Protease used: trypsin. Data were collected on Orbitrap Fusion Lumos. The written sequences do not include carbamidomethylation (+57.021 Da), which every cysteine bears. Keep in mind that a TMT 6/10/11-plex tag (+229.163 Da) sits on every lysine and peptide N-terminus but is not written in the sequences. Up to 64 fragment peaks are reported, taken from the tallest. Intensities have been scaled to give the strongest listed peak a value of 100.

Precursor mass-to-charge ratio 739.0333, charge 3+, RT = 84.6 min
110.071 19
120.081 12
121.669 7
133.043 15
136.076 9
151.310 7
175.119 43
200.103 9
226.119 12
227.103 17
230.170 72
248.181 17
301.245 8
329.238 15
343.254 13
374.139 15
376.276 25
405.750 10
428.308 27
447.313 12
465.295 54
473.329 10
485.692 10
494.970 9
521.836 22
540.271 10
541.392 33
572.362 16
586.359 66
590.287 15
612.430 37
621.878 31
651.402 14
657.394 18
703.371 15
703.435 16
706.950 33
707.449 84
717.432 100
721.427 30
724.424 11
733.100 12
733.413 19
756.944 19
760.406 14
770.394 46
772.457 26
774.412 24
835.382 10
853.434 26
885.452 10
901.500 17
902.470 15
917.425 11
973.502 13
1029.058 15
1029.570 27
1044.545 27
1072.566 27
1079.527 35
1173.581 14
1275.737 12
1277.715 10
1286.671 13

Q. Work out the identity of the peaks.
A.
m/z 110.07: imm H
m/z 120.08: imm F
m/z 133.04: imm C(cam)
m/z 175.12: y1
m/z 230.17: cleaved tag
m/z 301.25: a1
m/z 329.24: b1
m/z 374.14: internal-PEM(ox)
m/z 428.31: b2
m/z 541.39: b3
m/z 612.43: b4
m/z 770.39: y6
m/z 772.46: b5
m/z 853.43: y7-64
m/z 901.50: b6
m/z 917.43: y7
m/z 1072.57: b8
m/z 1079.53: y9-64

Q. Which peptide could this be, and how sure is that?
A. VVIACEGNPEM(ox)PVHFDR
Match confidence: confident, 99%

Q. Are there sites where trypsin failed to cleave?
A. Zero missed sites.

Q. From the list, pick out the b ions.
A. b1, b2, b3, b4, b5, b6 and b8.

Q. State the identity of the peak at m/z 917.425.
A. The signal at m/z 917.425 is annotated y7: the last 7 residues (MPVHFDR), charge 1+.

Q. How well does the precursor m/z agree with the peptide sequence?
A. The calculated m/z is 739.0328, so the error is +0.7 ppm.